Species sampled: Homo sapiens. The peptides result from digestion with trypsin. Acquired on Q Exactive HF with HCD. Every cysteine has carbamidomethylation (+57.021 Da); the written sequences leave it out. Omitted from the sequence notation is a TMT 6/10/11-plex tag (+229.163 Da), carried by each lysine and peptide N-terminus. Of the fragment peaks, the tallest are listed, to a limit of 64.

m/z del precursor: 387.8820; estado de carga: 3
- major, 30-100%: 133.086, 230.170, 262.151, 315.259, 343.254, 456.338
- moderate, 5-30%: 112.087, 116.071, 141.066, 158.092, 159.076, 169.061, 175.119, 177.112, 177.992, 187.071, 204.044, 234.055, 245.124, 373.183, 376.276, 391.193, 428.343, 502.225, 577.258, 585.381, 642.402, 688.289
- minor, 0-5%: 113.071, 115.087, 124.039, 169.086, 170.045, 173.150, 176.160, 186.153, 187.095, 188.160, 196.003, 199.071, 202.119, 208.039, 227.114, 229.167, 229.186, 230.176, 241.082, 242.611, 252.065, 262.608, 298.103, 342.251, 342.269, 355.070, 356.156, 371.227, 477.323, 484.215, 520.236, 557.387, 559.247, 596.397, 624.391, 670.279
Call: LLEGEESR, 0.99
Formula: C46[13C]4H85N12[15N]O18
Monoisotopic mass: 1160.6240 Da
Error: +0.1 ppm
Cleavages seen: 7 of 7
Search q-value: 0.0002
Measured neutral mass: 1160.624 Da
Fragment annotation: 112.087 = immonium R-NH3, 158.092 = y1-NH3, 159.076 = int(EG-CO), 169.061 = int(EG-H2O), 175.119 = y1, 187.071 = int(EG), 187.095 = y3-H2O^2, 230.170 = whole tag, 245.124 = y2-NH3, 262.151 = y2, 315.259 = a1, 343.254 = b1, 373.183 = y3-H2O, 391.193 = y3, 428.343 = a2, 456.338 = b2, 502.225 = y4-H2O, 520.236 = y4, 557.387 = a3, 559.247 = y5-H2O, 577.258 = y5, 585.381 = b3, 624.391 = b4-H2O, 642.402 = b4, 688.289 = y6-H2O